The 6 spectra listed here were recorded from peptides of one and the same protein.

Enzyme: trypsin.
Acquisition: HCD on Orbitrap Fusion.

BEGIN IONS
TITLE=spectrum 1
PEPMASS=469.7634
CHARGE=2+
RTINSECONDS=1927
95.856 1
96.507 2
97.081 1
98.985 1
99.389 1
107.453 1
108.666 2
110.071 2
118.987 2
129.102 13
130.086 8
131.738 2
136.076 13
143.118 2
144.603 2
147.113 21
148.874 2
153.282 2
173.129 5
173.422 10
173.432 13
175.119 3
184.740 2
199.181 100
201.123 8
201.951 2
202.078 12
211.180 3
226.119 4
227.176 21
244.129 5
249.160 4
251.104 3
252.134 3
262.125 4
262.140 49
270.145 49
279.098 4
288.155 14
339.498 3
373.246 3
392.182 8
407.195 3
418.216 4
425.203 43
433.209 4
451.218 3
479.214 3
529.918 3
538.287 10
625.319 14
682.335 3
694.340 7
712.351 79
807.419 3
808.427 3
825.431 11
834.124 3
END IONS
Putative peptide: LLSSLYDK
Conf.: confident
Fragment assignments: y1 147.113, y2 262.140, y3 425.203, y4 538.287, y5 625.319, y6 712.351, y7 825.431, b2 227.176, y1-H2O 129.102, y1-NH3 130.086, y2-H2O 244.129, y3-H2O 407.195, y6-H2O 694.340, y7-H2O 807.419, a2 199.181, int LS-CO 173.129, int LS 201.123, int YD-CO 251.104, int LSS-H2O 270.145, int YD 279.098, int LSS 288.155, int LYD 392.182, int SSLY 451.218, int SLYD 479.214, Imm-Y 136.076

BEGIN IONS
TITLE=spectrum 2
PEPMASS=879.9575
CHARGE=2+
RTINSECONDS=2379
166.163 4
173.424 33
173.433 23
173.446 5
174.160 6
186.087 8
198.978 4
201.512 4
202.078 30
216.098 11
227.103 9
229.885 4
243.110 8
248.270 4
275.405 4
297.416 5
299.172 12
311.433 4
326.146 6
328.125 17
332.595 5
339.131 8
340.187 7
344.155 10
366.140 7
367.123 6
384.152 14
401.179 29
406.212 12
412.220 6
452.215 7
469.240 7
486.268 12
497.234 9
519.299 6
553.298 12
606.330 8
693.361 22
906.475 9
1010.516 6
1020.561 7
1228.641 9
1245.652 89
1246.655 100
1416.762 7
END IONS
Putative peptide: TNQGIPEINVSSIGMAK
Conf.: confident
Fragment assignments: y4 406.212, y5 519.299, y6 606.330, y7 693.361, y9 906.475, y12 1245.652, b2 216.098, b3 344.155, b4 401.179, b3-H2O 326.146, b4-NH3 384.152, b5-NH3 497.234, int QGI 299.172, int IPE 340.187, int PEINV 553.298, y12 isotope 1246.655

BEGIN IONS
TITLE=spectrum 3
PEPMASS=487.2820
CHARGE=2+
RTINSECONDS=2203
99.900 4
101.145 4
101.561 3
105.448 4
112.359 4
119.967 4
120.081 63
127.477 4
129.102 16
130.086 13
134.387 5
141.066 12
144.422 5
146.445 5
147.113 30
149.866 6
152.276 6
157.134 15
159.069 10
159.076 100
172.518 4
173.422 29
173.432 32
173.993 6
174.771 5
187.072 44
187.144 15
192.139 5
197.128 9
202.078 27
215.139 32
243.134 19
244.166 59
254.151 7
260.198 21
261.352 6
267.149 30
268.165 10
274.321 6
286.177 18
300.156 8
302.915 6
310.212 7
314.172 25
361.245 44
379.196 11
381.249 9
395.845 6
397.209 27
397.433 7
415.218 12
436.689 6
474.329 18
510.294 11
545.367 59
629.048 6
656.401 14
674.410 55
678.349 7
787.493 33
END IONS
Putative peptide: DALEAITIK
Conf.: confident
Fragment assignments: y1 147.113, y2 260.198, y3 361.245, y4 474.329, y5 545.367, y6 674.410, y7 787.493, b2 187.072, b3 300.156, y1-H2O 129.102, y1-NH3 130.086, y6-H2O 656.401, a2 159.076, int IT-CO 187.144, int IT-H2O 197.128, int IT 215.139, int LE 243.134, int AIT-H2O 268.165, int AIT 286.177, int ALE 314.172, int EAIT 415.218

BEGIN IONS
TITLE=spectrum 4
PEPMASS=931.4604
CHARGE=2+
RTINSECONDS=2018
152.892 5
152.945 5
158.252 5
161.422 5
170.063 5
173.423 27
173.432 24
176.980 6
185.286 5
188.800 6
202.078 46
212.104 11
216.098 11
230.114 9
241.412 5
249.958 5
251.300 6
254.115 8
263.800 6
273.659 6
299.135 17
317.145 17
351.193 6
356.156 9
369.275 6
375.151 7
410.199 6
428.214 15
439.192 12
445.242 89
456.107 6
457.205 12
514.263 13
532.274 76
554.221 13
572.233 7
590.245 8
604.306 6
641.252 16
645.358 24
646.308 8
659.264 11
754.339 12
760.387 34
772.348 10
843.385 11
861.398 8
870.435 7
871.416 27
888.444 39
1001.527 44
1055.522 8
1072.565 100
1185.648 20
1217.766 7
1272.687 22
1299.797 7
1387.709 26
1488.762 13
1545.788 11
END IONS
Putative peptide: SGATGTDSIAIQDISPNSK
Conf.: confident
Fragment assignments: y4 445.242, y5 532.274, y6 645.358, y7 760.387, y8 888.444, y9 1001.527, y10 1072.565, y11 1185.648, y12 1272.687, y13 1387.709, y14 1488.762, y15 1545.788, b3 216.098, b4 317.145, b7 590.245, b10 861.398, y4-NH3 428.214, y5-H2O 514.263, y8-H2O 870.435, y8-NH3 871.416, b4-H2O 299.135, b5-H2O 356.156, b6-H2O 457.205, b7-H2O 572.233, b8-H2O 659.264, b9-H2O 772.348, b10-H2O 843.385, int PN 212.104, int GAT 230.114, int TGTD 375.151

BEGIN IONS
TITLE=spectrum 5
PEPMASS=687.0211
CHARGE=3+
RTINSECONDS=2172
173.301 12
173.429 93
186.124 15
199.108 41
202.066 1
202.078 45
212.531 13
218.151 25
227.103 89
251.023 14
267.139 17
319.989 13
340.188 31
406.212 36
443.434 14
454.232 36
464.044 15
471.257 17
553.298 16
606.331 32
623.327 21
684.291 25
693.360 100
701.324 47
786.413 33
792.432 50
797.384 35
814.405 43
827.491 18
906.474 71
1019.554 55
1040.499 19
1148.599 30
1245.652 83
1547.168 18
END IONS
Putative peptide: GDKTNQGIPEINVSSIGMAK
Conf.: confident
Fragment assignments: y2 218.151, y4 406.212, y6 606.331, y7 693.360, y8 792.432, y9 906.474, y10 1019.554, y11 1148.599, y12 1245.652, y12++ 623.327, b7 701.324, b8 814.405, b10 1040.499, b7-NH3 684.291, b8-NH3 797.384, a8 786.413, int PE-CO 199.108, int PE 227.103, int IPE 340.188, int PEIN 454.232, int PEINV 553.298

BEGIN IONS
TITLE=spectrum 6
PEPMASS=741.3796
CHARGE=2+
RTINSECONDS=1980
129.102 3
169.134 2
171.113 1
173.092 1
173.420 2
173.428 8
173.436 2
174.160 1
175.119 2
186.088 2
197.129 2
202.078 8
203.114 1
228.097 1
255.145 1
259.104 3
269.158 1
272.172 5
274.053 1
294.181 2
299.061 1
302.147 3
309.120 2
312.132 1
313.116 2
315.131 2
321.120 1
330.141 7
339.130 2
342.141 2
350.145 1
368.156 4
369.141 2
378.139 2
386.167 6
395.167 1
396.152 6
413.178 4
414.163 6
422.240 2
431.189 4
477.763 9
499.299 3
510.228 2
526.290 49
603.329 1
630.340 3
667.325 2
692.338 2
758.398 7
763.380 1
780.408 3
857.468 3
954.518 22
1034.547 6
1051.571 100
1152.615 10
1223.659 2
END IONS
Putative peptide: GSNATPPVQMNLPR
Conf.: confident
Fragment assignments: y1 175.119, y2 272.172, y4 499.299, y5 630.340, y6 758.398, y7 857.468, y8 954.518, y8++ 477.763, y9 1051.571, y9++ 526.290, y10 1152.615, y11 1223.659, b3 259.104, b4 330.141, b5 431.189, y2-NH3 255.145, y9-NH3 1034.547, y11-H2O++ 603.329, b4-H2O 312.132, b4-NH3 313.116, b5-H2O 413.178, b5-NH3 414.163, b6-H2O 510.228, a4 302.147, int PV-CO 169.134, int AT 173.092, int NA 186.088, int PV 197.129, int PPV 294.181, int PPVQ 422.240, int PPVQMN 667.325

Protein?
Phosphorylase b kinase regulatory subunit (phka1b, A0A1S3RGR3, Salmo salar).

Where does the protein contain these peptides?
GDKTNQGIPEINVSSIGMAK (187-206), TNQGIPEINVSSIGMAK (190-206), DALEAITIK (353-361), GSNATPPVQMNLPR (703-716), LLSSLYDK (769-776), SGATGTDSIAIQDISPNSK (935-953).

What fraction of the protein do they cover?
A total of 70 of 1178 residues (6%).